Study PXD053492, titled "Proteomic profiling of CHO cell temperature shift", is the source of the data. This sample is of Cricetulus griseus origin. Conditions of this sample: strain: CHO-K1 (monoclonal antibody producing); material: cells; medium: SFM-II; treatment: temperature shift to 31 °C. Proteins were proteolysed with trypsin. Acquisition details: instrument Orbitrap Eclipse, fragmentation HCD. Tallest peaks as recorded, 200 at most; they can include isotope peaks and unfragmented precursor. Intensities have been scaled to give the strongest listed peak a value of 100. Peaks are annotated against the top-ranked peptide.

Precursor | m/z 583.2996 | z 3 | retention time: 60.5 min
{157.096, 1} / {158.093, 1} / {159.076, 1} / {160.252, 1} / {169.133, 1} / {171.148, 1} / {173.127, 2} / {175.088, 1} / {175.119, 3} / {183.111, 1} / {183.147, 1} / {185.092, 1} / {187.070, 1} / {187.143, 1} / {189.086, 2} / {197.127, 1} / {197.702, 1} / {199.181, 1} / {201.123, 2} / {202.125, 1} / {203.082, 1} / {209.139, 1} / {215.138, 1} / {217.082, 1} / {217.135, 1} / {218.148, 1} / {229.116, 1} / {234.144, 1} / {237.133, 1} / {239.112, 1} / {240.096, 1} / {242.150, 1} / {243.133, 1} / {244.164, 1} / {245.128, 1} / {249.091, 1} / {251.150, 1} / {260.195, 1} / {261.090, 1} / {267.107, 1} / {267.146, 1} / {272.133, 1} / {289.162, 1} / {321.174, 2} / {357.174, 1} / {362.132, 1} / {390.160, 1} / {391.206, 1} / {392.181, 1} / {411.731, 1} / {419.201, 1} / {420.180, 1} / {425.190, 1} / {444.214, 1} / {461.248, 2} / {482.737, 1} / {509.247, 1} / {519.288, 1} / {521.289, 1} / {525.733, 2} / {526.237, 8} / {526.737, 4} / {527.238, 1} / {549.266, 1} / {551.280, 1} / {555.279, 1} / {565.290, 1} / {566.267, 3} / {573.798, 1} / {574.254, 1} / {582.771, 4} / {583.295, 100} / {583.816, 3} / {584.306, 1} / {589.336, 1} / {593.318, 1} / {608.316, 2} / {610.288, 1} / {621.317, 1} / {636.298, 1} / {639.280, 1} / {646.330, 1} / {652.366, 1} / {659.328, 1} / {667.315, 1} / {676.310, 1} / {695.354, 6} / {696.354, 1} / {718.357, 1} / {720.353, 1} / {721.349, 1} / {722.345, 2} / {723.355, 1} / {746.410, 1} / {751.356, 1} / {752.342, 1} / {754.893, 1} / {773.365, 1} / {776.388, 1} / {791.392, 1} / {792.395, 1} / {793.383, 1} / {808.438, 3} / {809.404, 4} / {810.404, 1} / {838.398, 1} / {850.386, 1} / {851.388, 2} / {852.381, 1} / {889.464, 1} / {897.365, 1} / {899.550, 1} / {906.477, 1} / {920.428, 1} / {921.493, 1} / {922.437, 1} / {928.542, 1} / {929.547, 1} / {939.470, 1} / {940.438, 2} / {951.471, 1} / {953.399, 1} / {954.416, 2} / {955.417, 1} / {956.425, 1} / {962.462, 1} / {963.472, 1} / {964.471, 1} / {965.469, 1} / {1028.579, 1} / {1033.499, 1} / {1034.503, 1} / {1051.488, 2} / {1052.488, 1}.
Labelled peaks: 234.144: y2 | 321.174: y3 | 521.289: y5 | 608.316: y6 | 695.354: y7 | 808.438: y8 | 939.470: y9 | 189.086: b2 | 646.330: b6 | 809.404: b7 | 940.438: b8 | 791.392: b7-H2O | 922.437: b8-H2O | 583.295: precursor^3 | 696.354: y7 isotope | 792.395: b7-H2O isotope | 810.404: b7 isotope
Potential peptides:
  STLKDTYMLSSTVSSK, probability 0.90
Elemental formula: C74H126N18O28S
Precursor mass error: +3.4 ppm
Bond coverage: 9 of 15
Protein's organism: Cricetulus griseus